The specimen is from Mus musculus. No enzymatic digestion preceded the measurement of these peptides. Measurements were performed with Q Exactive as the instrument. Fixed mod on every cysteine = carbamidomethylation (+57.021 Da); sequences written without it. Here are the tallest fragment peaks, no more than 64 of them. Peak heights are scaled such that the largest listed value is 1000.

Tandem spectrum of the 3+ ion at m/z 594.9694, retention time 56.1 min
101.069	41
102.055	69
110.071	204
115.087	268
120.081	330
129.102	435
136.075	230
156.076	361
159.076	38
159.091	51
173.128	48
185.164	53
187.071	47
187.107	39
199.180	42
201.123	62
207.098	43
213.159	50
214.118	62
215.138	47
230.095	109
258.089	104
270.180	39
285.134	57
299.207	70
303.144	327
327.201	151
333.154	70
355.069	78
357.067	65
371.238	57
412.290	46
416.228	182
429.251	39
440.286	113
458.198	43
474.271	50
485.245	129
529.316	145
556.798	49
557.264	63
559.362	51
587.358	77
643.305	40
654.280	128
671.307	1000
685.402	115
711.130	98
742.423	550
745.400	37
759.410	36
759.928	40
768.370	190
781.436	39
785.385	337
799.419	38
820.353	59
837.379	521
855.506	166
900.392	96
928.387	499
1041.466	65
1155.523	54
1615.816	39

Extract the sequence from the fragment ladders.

The precursor has m/z 594.9694 and charge 3+, which gives a neutral mass of 1781.886 Da.

Starting from water plus a proton (19.018), the y series reads from the C-terminus:
y1 156.076: +137.058 = H
y2 303.144: +147.068 = F
y3 416.228: +113.084 = L/I
y4 529.316: +113.088 = L/I
y ion 685.402: +156.086 = a gap, perhaps R, or G + V
y ion 742.423: +57.021 = G
y ion 855.506: +113.083 = L/I
From the last y ion to the intact peptide (MH+): 927.39 = an open gap

b series, read from the N-terminus, beginning at a proton (1.007):
b ion 187.071: +186.064 = a gap, perhaps W, or A + D, or E + G
b ion 458.198: +271.127 = a gap, perhaps D + R
b ion 557.264: +99.066 = V
b ion 671.307: +114.043 = N
b ion 928.387: +257.080 = a gap, perhaps C(+57.02) + P
b ion 1041.466: +113.079 = L/I
b ion 1155.523: +114.057 = maybe N, or G + G

The complement of y 685.402 lies 57.02 from b 1155.523: G
The complement of y 529.316 lies 99.06 from b 1155.523: V

Together the steps give [186.064 Da][271.127 Da]VN[257.080 Da]LGGVLLFH, with each open stretch written as its mass. L stands for leucine or isoleucine, which have the same mass.

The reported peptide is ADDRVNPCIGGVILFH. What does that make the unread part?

AD accounts for the 186.064 gap (calc. 186.064).
DR accounts for the 271.127 gap (calc. 271.128).
PC[+57.0215] accounts for the 257.080 gap (calc. 257.083).
Peptide mass: 1781.888 Da (calculated).

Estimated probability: 99%
Interpreted peaks: {"imm. H": 110.07, "imm. F": 120.08, "y1": 156.08, "a2": 159.08, "int VI-CO": 185.16, "b2": 187.07, "int VI": 213.16, "int VN": 214.12, "int PC-CO": 230.10, "int PC": 258.09, "int GVI": 270.18, "y2-H2O": 285.13, "y2": 303.14, "int IGGV": 327.20, "y3": 416.23, "b4": 458.20, "int DRVN": 485.25, "y4": 529.32, "y10(2+)": 556.80, "b5": 557.26, "b6-NH3": 654.28, "b6": 671.31, "y6": 685.40, "y7": 742.42, "y8": 855.51, "a8": 900.39, "b8": 928.39, "b9": 1041.47, "b11": 1155.52}